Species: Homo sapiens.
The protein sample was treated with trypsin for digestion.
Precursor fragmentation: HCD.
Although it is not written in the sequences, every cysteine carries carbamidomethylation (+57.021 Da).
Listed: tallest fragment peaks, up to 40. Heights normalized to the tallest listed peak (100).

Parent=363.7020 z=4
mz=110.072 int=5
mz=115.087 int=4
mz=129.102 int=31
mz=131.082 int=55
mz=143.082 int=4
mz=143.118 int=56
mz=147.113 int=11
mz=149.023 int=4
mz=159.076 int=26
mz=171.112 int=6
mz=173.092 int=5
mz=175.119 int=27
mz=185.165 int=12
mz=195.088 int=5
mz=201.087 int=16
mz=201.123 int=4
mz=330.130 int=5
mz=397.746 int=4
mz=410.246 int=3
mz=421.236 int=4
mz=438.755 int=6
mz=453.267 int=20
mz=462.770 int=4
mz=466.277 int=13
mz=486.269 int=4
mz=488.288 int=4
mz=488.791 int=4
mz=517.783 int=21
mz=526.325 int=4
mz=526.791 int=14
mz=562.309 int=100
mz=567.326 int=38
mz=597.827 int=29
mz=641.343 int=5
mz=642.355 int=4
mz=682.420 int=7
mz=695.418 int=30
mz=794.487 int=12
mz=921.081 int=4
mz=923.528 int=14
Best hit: AVSAAEEVKTYKR [very high, 99%]
Chemical formula: C63H106N18O21
Theoretical neutral mass: 1450.7780 Da
Mass error: +0.6 ppm
Share of listed intensity explained: 81%
Organism: Homo sapiens
Residues the ladder does not order: A1-V2, Y11-K12
Matched peaks:
mz=110.072 int=5 [unknown]
mz=115.087 int=4 [int AA-CO]
mz=129.102 int=31 [unknown]
mz=131.082 int=55 [int SA-CO]
mz=143.082 int=4 [int AA]
mz=143.118 int=56 [a2+]
mz=147.113 int=11 [unknown]
mz=149.023 int=4 [unknown]
mz=159.076 int=26 [int SA]
mz=171.112 int=6 [b2+]
mz=173.092 int=5 [int AE-CO]
mz=175.119 int=27 [y1+]
mz=185.165 int=12 [unknown]
mz=195.088 int=5 [unknown]
mz=201.087 int=16 [int AE]
mz=201.123 int=4 [unknown]
mz=330.130 int=5 [int AEE]
mz=397.746 int=4 [y6++]
mz=410.246 int=3 [unknown]
mz=421.236 int=4 [unknown]
mz=438.755 int=6 [unknown]
mz=453.267 int=20 [y7-H2O++]
mz=462.770 int=4 [unknown]
mz=466.277 int=13 [y3+]
mz=486.269 int=4 [unknown]
mz=488.288 int=4 [unknown]
mz=488.791 int=4 [unknown]
mz=517.783 int=21 [y8-H2O++]
mz=526.325 int=4 [unknown]
mz=526.791 int=14 [y8++]
mz=562.309 int=100 [y9++]
mz=567.326 int=38 [y4+]
mz=597.827 int=29 [y10++]
mz=641.343 int=5 [y11++]
mz=642.355 int=4 [unknown]
mz=682.420 int=7 [unknown]
mz=695.418 int=30 [y5+]
mz=794.487 int=12 [y6+]
mz=921.081 int=4 [unknown]
mz=923.528 int=14 [y7+]